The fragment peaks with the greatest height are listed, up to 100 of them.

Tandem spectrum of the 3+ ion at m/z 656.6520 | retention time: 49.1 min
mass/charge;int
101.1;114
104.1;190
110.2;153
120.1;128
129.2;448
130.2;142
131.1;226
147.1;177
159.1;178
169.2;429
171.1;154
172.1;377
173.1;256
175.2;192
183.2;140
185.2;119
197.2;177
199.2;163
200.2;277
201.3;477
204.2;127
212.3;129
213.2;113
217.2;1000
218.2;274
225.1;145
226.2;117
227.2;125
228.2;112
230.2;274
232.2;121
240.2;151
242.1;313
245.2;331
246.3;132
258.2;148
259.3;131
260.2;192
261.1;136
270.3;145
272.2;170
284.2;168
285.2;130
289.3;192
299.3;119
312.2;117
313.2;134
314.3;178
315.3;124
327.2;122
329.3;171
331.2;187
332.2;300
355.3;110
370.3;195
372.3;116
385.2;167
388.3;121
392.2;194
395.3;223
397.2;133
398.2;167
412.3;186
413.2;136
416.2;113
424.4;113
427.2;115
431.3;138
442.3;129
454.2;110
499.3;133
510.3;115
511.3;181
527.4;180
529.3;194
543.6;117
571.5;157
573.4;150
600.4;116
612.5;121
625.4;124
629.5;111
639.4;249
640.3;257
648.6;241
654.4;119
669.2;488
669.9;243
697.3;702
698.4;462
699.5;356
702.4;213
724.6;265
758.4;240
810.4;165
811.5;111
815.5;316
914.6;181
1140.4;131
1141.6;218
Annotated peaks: 175.2 (y1), 392.2 (y3), 529.3 (y4), 600.4 (y5), 697.3 (y6), 810.4 (y7), 527.4 (y9 2+), 669.2 (y12 2+), 245.2 (b2), 332.2 (b3), 385.2 (b4-H2O), 217.2 (a2), 104.1 (imm. M), 110.2 (imm. H), 811.5 (y7 isotope)
ID: MLSATQPVSENLPAHGC[Carbamidomethyl]R
How sure: 99%
Chemical formula: C81H134N26O27S2 | Matched intensity: 22% | Backbone bonds with an ion: 10 of 17 | Order not shown by the fragments: M1-L2, A4-Q6, P7-S9, E10-N11, G16-C17

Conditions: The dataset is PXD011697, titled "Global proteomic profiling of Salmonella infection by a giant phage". Sample source (organism): Salmonella phage SPN3US. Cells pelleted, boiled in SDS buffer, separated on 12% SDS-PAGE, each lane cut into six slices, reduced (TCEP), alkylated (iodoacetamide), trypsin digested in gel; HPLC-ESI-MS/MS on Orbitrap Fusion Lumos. Sample details: material: cells; medium: M9CA medium with glucose. The digesting enzyme was trypsin. Instrument used: Orbitrap Fusion Lumos. The fragment scans are low resolution (about ±0.5 m/z).